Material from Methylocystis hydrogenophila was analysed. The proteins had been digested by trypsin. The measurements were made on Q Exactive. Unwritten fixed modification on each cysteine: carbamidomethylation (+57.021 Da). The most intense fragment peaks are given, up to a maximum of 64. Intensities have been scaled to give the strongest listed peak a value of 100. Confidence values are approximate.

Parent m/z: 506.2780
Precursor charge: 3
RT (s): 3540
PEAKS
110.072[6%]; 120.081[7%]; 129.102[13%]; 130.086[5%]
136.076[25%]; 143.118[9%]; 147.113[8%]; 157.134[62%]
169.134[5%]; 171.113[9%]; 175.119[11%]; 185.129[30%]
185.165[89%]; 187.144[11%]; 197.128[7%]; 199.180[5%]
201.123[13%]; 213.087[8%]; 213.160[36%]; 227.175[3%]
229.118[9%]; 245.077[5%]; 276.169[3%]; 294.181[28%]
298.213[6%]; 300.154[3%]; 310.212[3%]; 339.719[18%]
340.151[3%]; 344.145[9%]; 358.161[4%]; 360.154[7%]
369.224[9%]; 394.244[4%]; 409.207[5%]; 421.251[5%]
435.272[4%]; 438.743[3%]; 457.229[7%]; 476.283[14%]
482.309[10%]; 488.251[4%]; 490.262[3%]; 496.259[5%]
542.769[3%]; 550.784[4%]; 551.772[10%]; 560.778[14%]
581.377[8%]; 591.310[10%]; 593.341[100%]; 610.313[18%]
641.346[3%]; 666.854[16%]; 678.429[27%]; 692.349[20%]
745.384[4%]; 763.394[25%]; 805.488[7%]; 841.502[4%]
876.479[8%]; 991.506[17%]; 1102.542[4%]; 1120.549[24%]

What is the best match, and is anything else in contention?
{"ALLVEDLATDGGSKK": 0.99}

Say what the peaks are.
| m/z | ion |
|---|---|
| 129.102 | y1-H2O |
| 130.086 | y1-NH3 |
| 147.113 | y1 |
| 157.134 | a2 |
| 185.129 | b2 |
| 298.213 | b3 |
| 300.154 | int(DLA) |
| 340.151 | int(EDL-H2O) |
| 344.145 | int(VED) |
| 358.161 | int(EDL) |
| 438.743 | y9++ |
| 457.229 | int(LVED) |
| 476.283 | y5 |
| 496.259 | y10++ |
| 551.772 | y11-H2O++ |
| 560.778 | y11++ |
| 591.310 | y6 |
| 610.313 | y12++ |
| 641.346 | b6 |
| 666.854 | y13++ |
| 745.384 | y8-H2O |
| 763.394 | y8 |
| 876.479 | y9 |
| 991.506 | y10 |
| 1102.542 | y11-H2O |
| 1120.549 | y11 |